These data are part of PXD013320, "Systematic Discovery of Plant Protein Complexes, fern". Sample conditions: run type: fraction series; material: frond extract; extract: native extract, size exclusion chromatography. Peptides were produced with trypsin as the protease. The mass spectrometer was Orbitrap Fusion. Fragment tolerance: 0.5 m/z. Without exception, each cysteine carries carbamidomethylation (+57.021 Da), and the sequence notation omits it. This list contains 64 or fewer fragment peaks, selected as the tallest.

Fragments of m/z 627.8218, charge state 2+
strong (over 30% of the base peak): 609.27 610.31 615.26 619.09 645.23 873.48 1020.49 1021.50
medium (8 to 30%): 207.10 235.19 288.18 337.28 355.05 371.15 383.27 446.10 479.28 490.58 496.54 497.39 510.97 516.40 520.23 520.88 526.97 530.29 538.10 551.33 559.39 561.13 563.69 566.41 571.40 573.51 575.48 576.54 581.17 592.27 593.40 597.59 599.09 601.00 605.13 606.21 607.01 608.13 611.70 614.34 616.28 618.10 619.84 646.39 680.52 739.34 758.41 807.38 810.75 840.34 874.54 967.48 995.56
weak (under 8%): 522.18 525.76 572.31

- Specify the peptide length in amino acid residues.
  Residues: 10.

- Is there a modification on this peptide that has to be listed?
  No reportable modification.

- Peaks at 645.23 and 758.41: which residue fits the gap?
  A residue mass of 113.08, that of leucine or isoleucine (L/I), matches the observed gap of 113.18.

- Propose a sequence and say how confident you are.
  1. YAFDLEDLLR (confidence 0.99)

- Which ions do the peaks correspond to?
  m/z 207.10: a2+
m/z 235.19: b2+
m/z 288.18: y2+
m/z 383.27: y3-H2O+
m/z 479.28: b4-H2O+
m/z 510.97: y8++
m/z 516.40: y4+
m/z 592.27: b5-H2O+
m/z 619.09: precursor-H2O++
m/z 645.23: y5+
m/z 646.39: y5+ isotope
m/z 739.34: b6+
m/z 758.41: y6+
m/z 873.48: y7+
m/z 874.54: y7+ isotope
m/z 967.48: b8+
m/z 1020.49: y8+
m/z 1021.50: y8+ isotope

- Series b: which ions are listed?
  b2, b6 and b8.

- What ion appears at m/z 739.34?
  Ion: b6+. m/z: 739.34. Corresponds to the first 6 residues (YAFDLE), charge 1+.